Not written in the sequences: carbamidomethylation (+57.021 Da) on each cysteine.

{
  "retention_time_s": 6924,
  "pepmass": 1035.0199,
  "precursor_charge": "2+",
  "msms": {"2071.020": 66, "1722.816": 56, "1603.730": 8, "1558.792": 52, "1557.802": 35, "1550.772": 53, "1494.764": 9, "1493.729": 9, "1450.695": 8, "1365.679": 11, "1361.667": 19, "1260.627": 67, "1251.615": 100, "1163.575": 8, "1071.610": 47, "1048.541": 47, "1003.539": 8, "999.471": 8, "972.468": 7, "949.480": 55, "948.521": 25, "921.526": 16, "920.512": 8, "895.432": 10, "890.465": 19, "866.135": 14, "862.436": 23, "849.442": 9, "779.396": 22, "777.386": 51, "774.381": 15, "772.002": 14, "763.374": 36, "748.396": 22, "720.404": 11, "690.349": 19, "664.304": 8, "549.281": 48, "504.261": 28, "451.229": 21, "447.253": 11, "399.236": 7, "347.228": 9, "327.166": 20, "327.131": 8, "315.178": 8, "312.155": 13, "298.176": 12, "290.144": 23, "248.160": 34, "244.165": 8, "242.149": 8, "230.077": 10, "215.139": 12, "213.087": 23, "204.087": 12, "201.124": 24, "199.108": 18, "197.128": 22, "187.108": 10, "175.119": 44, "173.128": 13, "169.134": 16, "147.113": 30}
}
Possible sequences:
1. RLESYVTVTSDLENDVTK (prob. 0.99)
Explained intensity: 22%
Backbone bonds with an ion: 9 of 17
Measured neutral mass: 2068.025 Da
Marked peaks: 147.113 y1 | 248.160 y2 | 347.228 y3 | 399.236 b3 | 720.404 a6 | 748.396 b6 | 849.442 b7 | 920.512 a8 | 948.521 b8 | 1251.615 b11 | 1493.729 b13 | 1722.816 b15

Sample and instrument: Taxon: Schistosoma mansoni. Conditions of this sample: material: male posterior third (back end); time: adult, 45 days after mouse infection; sex: male. Cleaved with trypsin.